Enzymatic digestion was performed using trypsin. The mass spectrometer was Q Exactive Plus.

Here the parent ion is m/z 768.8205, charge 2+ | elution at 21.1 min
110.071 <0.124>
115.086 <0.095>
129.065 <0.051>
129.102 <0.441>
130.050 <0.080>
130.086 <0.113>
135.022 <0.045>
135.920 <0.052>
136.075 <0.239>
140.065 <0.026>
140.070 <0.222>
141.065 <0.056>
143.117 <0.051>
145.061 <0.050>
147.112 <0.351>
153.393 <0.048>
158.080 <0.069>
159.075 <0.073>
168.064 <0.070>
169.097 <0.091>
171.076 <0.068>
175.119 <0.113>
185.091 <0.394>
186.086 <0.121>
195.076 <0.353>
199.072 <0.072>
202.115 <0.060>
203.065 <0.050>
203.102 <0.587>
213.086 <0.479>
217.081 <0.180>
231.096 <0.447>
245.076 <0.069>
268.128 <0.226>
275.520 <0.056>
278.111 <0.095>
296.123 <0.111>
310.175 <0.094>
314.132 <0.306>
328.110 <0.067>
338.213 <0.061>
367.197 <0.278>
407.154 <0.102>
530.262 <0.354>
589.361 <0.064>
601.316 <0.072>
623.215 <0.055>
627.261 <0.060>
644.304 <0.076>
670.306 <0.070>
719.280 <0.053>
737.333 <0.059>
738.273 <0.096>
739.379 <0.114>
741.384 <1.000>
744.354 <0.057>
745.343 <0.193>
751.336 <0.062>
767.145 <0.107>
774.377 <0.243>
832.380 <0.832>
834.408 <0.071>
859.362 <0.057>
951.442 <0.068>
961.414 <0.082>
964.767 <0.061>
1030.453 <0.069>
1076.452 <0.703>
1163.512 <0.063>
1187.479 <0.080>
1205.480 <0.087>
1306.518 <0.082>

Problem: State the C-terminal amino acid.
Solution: Lysine, symbol K.

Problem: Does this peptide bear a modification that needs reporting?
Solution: Yes. Modification entry: deamidation on N5.

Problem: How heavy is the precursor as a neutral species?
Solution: 1535.626 Da, obtained as 2 × (m/z − 1.00728).

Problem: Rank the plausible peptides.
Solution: ETTEN[Deamidated]ESTNYGYK
Conf.: 99%

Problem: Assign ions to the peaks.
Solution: 147.11 -> y1 | 310.18 -> y2 | 367.20 -> y3 | 530.26 -> y4 | 644.30 -> y5 | 745.34 -> y6 | 832.38 -> y7 | 961.41 -> y8 | 1076.45 -> y9 | 1205.48 -> y10 | 1306.52 -> y11 | 231.10 -> b2 | 129.10 -> y1-H2O | 130.09 -> y1-NH3 | 1187.48 -> y10-H2O | 213.09 -> b2-H2O | 314.13 -> b3-H2O | 203.10 -> a2 | 199.07 -> internal-ES-H2O | 217.08 -> internal-ES | 245.08 -> internal-EN[Deamidated] | 278.11 -> internal-NY | 136.08 -> imm Y

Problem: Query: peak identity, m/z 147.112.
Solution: The peak at m/z 147.112 is y1: the last residue (K), charge 1+.

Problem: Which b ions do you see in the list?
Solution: b2.